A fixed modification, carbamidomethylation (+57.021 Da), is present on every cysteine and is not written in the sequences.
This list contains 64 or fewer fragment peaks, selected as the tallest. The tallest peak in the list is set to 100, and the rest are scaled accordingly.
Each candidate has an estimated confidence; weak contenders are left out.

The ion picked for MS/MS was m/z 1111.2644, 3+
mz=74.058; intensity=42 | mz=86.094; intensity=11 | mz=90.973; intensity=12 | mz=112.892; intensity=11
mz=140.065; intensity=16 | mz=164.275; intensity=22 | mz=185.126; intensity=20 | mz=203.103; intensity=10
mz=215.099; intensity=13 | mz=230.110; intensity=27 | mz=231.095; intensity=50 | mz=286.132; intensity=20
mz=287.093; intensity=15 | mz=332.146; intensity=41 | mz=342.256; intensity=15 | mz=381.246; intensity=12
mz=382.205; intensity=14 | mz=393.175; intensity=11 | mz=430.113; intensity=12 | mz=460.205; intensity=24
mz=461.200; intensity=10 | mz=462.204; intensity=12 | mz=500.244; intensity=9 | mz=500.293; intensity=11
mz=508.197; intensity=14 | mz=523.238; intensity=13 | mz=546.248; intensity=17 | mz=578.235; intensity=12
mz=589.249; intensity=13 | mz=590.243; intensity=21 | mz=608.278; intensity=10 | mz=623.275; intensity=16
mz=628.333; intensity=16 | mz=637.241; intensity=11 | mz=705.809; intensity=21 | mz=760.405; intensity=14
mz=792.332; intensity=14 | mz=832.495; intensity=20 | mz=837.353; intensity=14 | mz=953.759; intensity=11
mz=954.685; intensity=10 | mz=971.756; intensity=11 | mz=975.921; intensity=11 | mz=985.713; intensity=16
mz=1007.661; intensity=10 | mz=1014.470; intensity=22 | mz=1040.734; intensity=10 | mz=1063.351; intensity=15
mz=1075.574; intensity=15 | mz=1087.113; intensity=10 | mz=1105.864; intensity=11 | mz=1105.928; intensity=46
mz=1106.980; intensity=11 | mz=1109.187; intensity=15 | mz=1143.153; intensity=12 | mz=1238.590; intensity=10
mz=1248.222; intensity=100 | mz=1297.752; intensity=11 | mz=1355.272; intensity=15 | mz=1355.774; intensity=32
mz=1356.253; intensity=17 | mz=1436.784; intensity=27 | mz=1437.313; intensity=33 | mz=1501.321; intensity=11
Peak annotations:
| m/z | ion |
|---|---|
| 628.333 | y5 |
| 1143.153 | y19(2+) |
| 1248.222 | y21(2+) |
| 1297.752 | y22(2+) |
| 1355.272 | y23(2+) |
| 1436.784 | y24(2+) |
| 231.095 | b2 |
| 332.146 | b3 |
| 460.205 | b4 |
| 623.275 | b5 |
| 837.353 | b7 |
| 203.103 | a2 |
| 393.175 | internal-TQY |
| 86.094 | imm(L/I) |
| 1355.774 | y23(2+) isotope |
Candidate: TETQYDVPILIVYALINRPYILDLQPDR
Match confidence: 90%
Mods: none | Molecular formula: C154H243N37O45 | Monoisotopic mass: 3330.7864 Da | Backbone bonds with an ion: 8 of 27 | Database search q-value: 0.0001 | Protein match: Poly(3-hydroxyalkanoate) polymerase subunit PhaC (phaC, I3R9Z4) | Location: 63-90 | Order not fixed by the main ion series: T1-E2, P8-I9, L10-D23, L24-R28

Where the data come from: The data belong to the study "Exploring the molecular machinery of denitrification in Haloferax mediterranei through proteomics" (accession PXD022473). The biological source of the sample is Haloferax mediterranei ATCC 33500. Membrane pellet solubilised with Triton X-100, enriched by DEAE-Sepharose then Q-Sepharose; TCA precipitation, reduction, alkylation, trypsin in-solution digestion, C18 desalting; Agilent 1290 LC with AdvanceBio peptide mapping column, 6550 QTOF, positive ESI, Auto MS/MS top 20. The sample: strain: R-4 (ATCC 33500); material: membrane fraction (detergent micelles); genotype: wild type; treatment: anaerobic with 50 mM nitrate (denitrifying); time: 6 days anaerobic incubation; medium: 20% salt water with 0.5% yeast extract; extract: Triton X-100 solubilised membrane proteins; method: reversed-phase peptide LC, positive ESI QTOF, Auto MS/MS. The digestion used trypsin. The peptide ions were fragmented by CID.